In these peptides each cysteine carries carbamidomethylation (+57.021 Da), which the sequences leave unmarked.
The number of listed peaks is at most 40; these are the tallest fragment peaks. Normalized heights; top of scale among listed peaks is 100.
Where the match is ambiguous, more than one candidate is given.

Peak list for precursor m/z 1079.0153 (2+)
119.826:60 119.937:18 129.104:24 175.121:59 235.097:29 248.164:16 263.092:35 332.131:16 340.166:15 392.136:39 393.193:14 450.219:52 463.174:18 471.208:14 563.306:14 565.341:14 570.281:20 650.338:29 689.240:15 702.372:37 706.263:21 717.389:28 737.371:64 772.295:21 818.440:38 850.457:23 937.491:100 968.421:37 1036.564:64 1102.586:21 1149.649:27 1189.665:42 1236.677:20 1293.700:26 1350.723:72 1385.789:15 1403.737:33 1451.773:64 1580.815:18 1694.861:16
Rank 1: MMEANETGGSIVSLSSLGSMR
Chance of being right: 99%
Chemical formula: C86H149N25O33S3
Error: +11.5 ppm
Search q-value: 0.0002
Neutral mass: 2156.016 Da
Annotation: 175.121 [y1], 393.193 [y3], 450.219 [y4], 563.306 [y5], 650.338 [y6], 737.371 [y7], 850.457 [y8], 937.491 [y9], 1036.564 [y10], 1149.649 [y11], 1236.677 [y12], 1293.700 [y13], 1350.723 [y14], 1451.773 [y15], 1580.815 [y16], 1694.861 [y17], 263.092 [b2], 392.136 [b3], 463.174 [b4], 706.263 [b6], 717.389 [y15-H2O++], 689.240 [b6-NH3], 235.097 [a2], 332.131 [int MEA]

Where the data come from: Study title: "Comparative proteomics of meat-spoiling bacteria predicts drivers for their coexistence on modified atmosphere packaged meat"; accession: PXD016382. Experimental condition: material: bacterial cells; medium: meat simulation medium; time: exponential growth phase. Peptides were produced with trypsin as the protease. The measurements used Q Exactive HF-X as the mass spectrometer and HCD for fragmentation.